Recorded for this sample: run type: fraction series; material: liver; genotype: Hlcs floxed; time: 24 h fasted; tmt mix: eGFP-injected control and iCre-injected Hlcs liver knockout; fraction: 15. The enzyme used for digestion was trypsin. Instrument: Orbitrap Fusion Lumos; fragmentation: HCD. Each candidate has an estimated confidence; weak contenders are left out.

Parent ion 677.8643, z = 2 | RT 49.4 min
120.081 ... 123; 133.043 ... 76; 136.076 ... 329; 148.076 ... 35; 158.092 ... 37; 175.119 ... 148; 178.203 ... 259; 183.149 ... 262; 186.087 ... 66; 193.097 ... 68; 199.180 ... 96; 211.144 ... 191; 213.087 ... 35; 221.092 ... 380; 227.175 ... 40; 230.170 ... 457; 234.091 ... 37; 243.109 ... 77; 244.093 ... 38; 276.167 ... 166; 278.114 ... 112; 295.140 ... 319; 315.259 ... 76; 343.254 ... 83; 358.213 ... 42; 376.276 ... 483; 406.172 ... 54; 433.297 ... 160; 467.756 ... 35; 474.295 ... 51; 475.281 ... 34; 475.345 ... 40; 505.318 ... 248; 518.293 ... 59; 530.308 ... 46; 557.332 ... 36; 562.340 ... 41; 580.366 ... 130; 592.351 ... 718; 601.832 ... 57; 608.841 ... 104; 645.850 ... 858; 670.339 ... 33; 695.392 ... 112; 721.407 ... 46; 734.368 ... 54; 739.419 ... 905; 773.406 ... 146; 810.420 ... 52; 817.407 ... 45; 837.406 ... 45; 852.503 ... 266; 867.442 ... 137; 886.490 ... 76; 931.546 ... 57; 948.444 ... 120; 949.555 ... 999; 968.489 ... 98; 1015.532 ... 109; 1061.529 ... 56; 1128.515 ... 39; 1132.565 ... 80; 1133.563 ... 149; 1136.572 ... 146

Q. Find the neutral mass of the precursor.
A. Neutral mass = 2 × (m/z − 1.00728) = 1353.714 Da.

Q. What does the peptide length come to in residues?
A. Number of residues: 10.

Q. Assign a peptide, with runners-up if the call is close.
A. YGGQPLFSEK[+229.1629], confident, 99%

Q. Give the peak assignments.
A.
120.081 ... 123 imm. F; 133.043 ... 76 unassigned; 136.076 ... 329 imm. Y; 148.076 ... 35 unassigned; 158.092 ... 37 int(GQ-CO); 175.119 ... 148 unassigned; 178.203 ... 259 unassigned; 183.149 ... 262 int(PL-CO); 186.087 ... 66 int(GQ); 193.097 ... 68 a2; 199.180 ... 96 unassigned; 211.144 ... 191 int(PL); 213.087 ... 35 unassigned; 221.092 ... 380 b2; 227.175 ... 40 unassigned; 230.170 ... 457 tag ion; 234.091 ... 37 unassigned; 243.109 ... 77 int(GGQ); 244.093 ... 38 unassigned; 276.167 ... 166 unassigned; 278.114 ... 112 b3; 295.140 ... 319 unassigned; 315.259 ... 76 unassigned; 343.254 ... 83 unassigned; 358.213 ... 42 int(PLF); 376.276 ... 483 y1; 406.172 ... 54 b4; 433.297 ... 160 unassigned; 467.756 ... 35 unassigned; 474.295 ... 51 unassigned; 475.281 ... 34 y6²⁺; 475.345 ... 40 unassigned; 505.318 ... 248 y2; 518.293 ... 59 unassigned; 530.308 ... 46 y7-H2O²⁺; 557.332 ... 36 unassigned; 562.340 ... 41 unassigned; 580.366 ... 130 unassigned; 592.351 ... 718 y3; 601.832 ... 57 unassigned; 608.841 ... 104 unassigned; 645.850 ... 858 unassigned; 670.339 ... 33 unassigned; 695.392 ... 112 unassigned; 721.407 ... 46 y4-H2O; 734.368 ... 54 unassigned; 739.419 ... 905 y4; 773.406 ... 146 unassigned; 810.420 ... 52 unassigned; 817.407 ... 45 unassigned; 837.406 ... 45 unassigned; 852.503 ... 266 y5; 867.442 ... 137 unassigned; 886.490 ... 76 unassigned; 931.546 ... 57 y6-H2O; 948.444 ... 120 unassigned; 949.555 ... 999 y6; 968.489 ... 98 unassigned; 1015.532 ... 109 unassigned; 1061.529 ... 56 unassigned; 1128.515 ... 39 unassigned; 1132.565 ... 80 unassigned; 1133.563 ... 149 unassigned; 1136.572 ... 146 unassigned

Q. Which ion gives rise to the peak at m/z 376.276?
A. The signal at m/z 376.276 is annotated y1: the last residue (K), charge 1+.

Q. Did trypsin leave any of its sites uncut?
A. It has none.

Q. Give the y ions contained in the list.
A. y1, y2, y3, y4, y5 and y6.